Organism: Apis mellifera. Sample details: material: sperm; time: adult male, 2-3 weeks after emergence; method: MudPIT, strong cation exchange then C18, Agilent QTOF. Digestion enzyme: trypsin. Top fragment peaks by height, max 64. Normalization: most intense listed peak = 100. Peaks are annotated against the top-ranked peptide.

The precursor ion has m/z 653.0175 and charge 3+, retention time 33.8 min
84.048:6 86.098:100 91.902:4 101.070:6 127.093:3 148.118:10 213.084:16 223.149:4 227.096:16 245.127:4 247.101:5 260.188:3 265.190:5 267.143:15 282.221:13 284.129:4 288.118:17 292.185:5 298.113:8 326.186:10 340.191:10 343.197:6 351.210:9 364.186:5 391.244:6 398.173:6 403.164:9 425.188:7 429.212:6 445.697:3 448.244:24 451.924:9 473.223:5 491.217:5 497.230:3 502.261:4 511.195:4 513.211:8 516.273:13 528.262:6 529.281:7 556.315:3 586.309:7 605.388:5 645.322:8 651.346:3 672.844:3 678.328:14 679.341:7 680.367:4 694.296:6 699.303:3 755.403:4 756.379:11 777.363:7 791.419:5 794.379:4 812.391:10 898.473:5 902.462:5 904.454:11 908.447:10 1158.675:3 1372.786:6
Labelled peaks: y2 +IK at 260.188; y3 +M at 391.244; y4 +G at 448.244; y6 +TE at 678.328; y7 +L at 791.419; b3 +LTQ at 343.197; b4 +W at 529.281; b5 +G at 586.309; b7 +PE at 812.391; y8-NH3 at 902.462; b7-H2O at 794.379; b8-NH3 at 908.447; internal-TEG at 288.118; internal-PEI at 340.191; L/I immonium at 86.098; Q immonium at 101.070; y6+i at 679.341
Assignment: LTQWGPEIIQLTEGMIK
Chance of being right: 0.99
Next best: nothing close
Modified residues: none
Calculated monoisotopic mass: 1956.0390 Da
Precursor mass error: -4.3 ppm
Share of listed intensity explained: 44%
Bonds covered: 9 of 16
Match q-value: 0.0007
Species: Apis mellifera
Specificity: one end was not made by the enzyme